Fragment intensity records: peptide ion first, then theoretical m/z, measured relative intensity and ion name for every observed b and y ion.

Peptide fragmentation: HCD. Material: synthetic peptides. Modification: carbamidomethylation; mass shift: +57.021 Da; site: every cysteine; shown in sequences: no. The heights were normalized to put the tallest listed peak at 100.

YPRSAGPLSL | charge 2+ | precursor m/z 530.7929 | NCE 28
132.102	17	y1
219.134	80	y2
316.661	1	b6^2+
365.188	32	b7^2+
417.224	2	b3
421.730	19	b8^2+
429.271	4	y4
449.261	4	y9^2+
465.246	29	b9^2+
486.292	2	y5
504.257	2	b4
575.294	7	b5
632.315	31	b6
729.368	2	b7
800.462	4	y8
842.452	100	b8
897.515	6	y9
929.484	20	b9

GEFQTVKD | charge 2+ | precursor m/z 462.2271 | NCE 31
134.045	13	y1
187.071	53	b2
262.140	100	y2
334.140	6	b3
361.208	21	y3
369.195	16	y6^2+
462.256	66	y4
590.314	23	y5
737.383	59	y6

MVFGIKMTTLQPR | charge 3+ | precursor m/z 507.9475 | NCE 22
231.116	18	b2
272.172	3	y2
378.185	1	b3
400.230	3	y3
487.776	2	y8^2+
513.314	3	y4
544.318	2	y9^2+
572.829	13	y10^2+
614.362	3	y5
625.835	2	b11^2+
646.363	100	y11^2+
674.362	20	b12^2+
695.897	16	y12^2+
715.410	2	y6
846.450	2	y7

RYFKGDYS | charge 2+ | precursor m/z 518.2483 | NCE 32
106.050	5	y1
269.113	35	y2
320.172	9	b2
326.682	5	b5^2+
384.195	84	b6^2+
465.727	52	b7^2+
467.240	35	b3
595.335	43	b4
652.357	23	b5
767.383	100	b6
930.447	5	b7

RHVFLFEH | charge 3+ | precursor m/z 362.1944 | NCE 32
147.587	16	b2^2+
156.077	100	y1
197.121	5	b3^2+
270.656	2	b4^2+
285.119	17	y2
294.167	74	b2
393.236	36	b3
432.188	16	y3
540.304	19	b4
545.272	7	y4
653.388	7	b5
692.340	3	y5
800.457	2	b6

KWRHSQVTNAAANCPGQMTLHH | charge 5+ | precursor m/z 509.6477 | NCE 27
156.077	59	y1
293.136	6	y2
403.548	6	b10^3+
406.220	6	y3
412.220	6	b6^2+
427.227	6	b11^3+
460.724	41	y8^2+
488.920	6	b13^3+
507.267	12	y4
512.278	9	b8^2+
540.739	22	y9^2+
542.264	6	b14^3+
569.299	62	b9^2+
597.761	16	y10^2+
604.818	100	b10^2+
633.279	25	y11^2+
636.308	16	b17^3+
638.308	12	y5
640.336	34	b11^2+
668.798	6	y12^2+
675.855	16	b12^2+
732.876	9	b13^2+
766.366	6	y6
823.388	6	y7
920.441	28	y8

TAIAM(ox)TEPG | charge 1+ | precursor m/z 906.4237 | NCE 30
173.092	87	y2
286.176	89	b3
357.213	100	b4
504.249	60	b5
550.218	21	y5
605.296	40	b6
621.255	41	y6
734.339	45	y7

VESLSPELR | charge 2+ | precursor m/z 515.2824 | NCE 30
175.119	3	y1
229.118	35	b2
257.653	3	y4^2+
288.203	8	y2
301.169	2	y5^2+
316.150	11	b3
514.298	30	y4
601.330	38	y5
714.414	14	y6
801.446	100	y7
930.489	15	y8

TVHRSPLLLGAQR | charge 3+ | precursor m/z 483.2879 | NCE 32
175.119	15	y1
201.123	11	b2
247.645	2	b4^2+
272.664	6	y5^2+
291.161	8	b5^2+
338.182	3	b3
339.688	13	b6^2+
374.215	10	y3
396.230	33	b7^2+
431.236	100	y4
452.772	14	b8^2+
494.283	3	b4
509.314	2	b9^2+
537.825	1	b10^2+
544.320	66	y5
555.841	8	y10^2+
581.315	7	b5
624.370	71	y11^2+
657.404	27	y6
673.904	3	y12^2+
770.488	3	y7
791.452	21	b7
867.541	2	y8
904.536	13	b8
954.573	3	y9

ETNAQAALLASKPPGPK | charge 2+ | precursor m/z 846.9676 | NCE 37
231.098	2	b2
244.166	3	y2
301.187	6	y3
345.140	6	b3
398.240	14	y4
416.178	5	b4
495.293	100	y5
544.236	1	b5
615.273	2	b6
623.388	6	y6
686.310	2	b7
710.420	8	y7
781.457	16	y8
894.541	14	y9
1007.625	9	y10
1078.662	9	y11
1149.699	9	y12
1277.758	2	y13
1348.795	1	y14

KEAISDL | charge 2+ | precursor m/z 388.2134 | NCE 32
132.102	100	y1
247.129	28	y2
258.145	20	b2
329.182	34	b3
442.266	29	b4
529.298	11	b5
644.325	51	b6

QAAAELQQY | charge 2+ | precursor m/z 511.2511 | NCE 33
136.074	79	Imm-Y
182.081	100	y1
200.103	9	b2
271.140	11	b3
310.140	25	y2
342.177	15	b4
471.220	60	b5
584.304	31	b6
712.362	20	b7
840.421	4	b8

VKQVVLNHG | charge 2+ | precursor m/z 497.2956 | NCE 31
213.098	45	y2
228.171	72	b2
327.141	36	y3
356.229	49	b3
383.714	4	y7^2+
440.225	45	y4
447.761	96	y8^2+
455.298	15	b4
459.780	8	b8^2+
539.294	60	y5
638.362	73	y6
766.421	100	y7
781.493	7	b7
894.516	3	y8